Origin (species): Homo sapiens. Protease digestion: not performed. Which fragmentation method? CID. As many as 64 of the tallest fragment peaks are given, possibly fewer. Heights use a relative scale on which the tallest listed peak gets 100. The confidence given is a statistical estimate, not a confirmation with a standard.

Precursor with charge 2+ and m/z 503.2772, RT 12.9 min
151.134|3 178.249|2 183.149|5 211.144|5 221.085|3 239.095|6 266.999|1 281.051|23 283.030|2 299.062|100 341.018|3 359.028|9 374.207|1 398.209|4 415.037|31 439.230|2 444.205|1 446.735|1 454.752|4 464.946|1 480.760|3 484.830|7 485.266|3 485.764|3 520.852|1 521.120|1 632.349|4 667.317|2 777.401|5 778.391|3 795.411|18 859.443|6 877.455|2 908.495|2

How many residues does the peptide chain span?
Residue count: 9.

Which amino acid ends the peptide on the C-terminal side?
K = lysine.

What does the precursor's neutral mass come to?
Evaluating 2 × (m/z − 1.00728) gives 1004.540 Da.

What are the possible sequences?
PLYGRGSQK
ID confidence: 99%

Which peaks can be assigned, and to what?
795.411 → y7
859.443 → b8
183.149 → a2
777.401 → y7-H2O
211.144 → b2
398.209 → y7++
454.752 → y8++
632.349 → y6
778.391 → y7-NH3
908.495 → y8
374.207 → b3